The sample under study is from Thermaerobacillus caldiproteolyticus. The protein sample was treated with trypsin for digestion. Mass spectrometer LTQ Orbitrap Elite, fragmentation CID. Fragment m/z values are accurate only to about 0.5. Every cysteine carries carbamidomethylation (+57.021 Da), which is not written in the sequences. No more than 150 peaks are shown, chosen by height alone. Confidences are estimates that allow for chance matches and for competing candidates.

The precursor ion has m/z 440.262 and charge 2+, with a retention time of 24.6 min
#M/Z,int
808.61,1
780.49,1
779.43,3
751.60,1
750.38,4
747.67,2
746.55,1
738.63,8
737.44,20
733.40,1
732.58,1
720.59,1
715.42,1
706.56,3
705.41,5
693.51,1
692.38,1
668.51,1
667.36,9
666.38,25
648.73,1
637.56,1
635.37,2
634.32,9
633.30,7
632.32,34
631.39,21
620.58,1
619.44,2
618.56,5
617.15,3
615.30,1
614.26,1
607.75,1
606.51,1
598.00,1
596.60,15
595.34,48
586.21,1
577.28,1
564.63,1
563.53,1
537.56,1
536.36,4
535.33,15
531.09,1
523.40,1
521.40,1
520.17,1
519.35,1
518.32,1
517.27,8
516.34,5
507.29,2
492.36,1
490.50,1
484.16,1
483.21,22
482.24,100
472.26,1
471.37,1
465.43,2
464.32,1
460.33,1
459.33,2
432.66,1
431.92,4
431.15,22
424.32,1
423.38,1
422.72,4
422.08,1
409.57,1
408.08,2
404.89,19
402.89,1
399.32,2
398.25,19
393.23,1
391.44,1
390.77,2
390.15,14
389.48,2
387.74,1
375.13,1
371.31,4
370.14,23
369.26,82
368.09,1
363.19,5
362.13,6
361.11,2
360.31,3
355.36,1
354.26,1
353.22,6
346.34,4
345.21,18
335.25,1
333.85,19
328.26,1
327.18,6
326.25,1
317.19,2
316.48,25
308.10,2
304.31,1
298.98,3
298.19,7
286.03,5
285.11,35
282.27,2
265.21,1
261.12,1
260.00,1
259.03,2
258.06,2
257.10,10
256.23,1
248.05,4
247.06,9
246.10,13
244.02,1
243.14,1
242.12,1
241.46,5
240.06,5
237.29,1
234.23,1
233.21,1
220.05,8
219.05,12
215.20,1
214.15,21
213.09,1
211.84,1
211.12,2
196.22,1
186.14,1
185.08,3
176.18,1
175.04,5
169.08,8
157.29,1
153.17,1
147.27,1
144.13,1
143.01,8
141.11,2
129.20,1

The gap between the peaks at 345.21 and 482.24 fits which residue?
The distance between the peaks is 137.03, which fits the residue mass of histidine (H), 137.06.

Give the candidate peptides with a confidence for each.
AAAAIHVAR [high]

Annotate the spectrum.
143.01 b2+
175.04 y1+
214.15 b3+
246.10 y2+
257.10 a4+
285.11 b4+
298.19 y5++
327.18 y3-H2O+
333.85 y6++
345.21 y3+
369.26 y7++
398.25 b5+
399.32 b5+ 13C
404.89 y8++
431.15 prec-H2O++
482.24 y4+
483.21 y4+ 13C
517.27 b6-H2O+
518.32 b6-H2O+ 13C
535.33 b6+
536.36 b6+ 13C
595.34 y5+
634.32 b7+
635.37 b7+ 13C
666.38 y6+
667.36 y6+ 13C
705.41 b8+
706.56 b8+ 13C
737.44 y7+
738.63 y7+ 13C

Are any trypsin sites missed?
Zero.

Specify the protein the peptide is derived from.
Corrinoid adenosyltransferase (HNR31_000017, A0A7W0BX67), residues 117 to 125.

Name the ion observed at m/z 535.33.
The ion observed at m/z 535.33 is b6+. It represents the first 6 residues (AAAAIH), charge 1+.